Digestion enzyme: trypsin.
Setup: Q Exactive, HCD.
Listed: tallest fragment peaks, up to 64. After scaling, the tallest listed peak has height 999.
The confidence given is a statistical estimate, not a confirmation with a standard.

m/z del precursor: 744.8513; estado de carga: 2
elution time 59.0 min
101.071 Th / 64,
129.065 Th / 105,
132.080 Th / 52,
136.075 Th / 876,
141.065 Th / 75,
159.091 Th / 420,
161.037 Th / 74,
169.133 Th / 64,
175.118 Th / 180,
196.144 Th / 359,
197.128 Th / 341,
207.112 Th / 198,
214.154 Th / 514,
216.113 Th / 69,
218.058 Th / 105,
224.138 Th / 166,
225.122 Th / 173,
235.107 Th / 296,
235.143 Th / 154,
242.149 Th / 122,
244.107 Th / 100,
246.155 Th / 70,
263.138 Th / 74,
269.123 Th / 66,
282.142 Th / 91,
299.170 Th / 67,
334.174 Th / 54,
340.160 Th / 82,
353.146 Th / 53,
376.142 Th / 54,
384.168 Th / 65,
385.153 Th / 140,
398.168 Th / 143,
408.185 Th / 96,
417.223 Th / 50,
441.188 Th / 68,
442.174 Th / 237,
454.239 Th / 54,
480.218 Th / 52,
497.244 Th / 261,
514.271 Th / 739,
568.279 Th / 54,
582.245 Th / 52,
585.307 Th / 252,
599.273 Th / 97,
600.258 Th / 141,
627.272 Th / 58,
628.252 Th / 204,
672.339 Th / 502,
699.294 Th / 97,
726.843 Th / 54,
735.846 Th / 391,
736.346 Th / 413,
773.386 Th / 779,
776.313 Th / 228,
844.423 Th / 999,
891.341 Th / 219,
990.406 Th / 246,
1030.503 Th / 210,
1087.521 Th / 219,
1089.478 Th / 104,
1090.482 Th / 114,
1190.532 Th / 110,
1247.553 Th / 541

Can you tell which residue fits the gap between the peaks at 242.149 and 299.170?
A difference of 57.021 is observed; it matches glycine (G), residue mass 57.021.

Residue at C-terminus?
Arginine (R).

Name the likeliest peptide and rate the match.
QLGCGWATSAPGNAR
Match confidence: 99%
Runners-up: nothing close

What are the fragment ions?
101.071	a1
159.091	W immonium
161.037	internal GC
175.118	y1
214.154	a2
216.113	internal GW-CO
218.058	internal GCG
224.138	b2-H2O
225.122	b2-NH3
242.149	b2
244.107	internal GW
246.155	y2
269.123	internal PGN
282.142	b3-NH3
299.170	b3
340.160	internal APGN
384.168	b4-H2O
385.153	b4-NH3
417.223	y4
441.188	b5-H2O
442.174	b5-NH3
497.244	y5-NH3
514.271	y5
568.279	y6-NH3
585.307	y6
627.272	b6-H2O
628.252	b6-NH3
672.339	y7
699.294	b7-NH3
735.846	p-H2O++
736.346	p-H2O++ iso1
773.386	y8
844.423	y9
1030.503	y10
1087.521	y11
1190.532	y12
1247.553	y13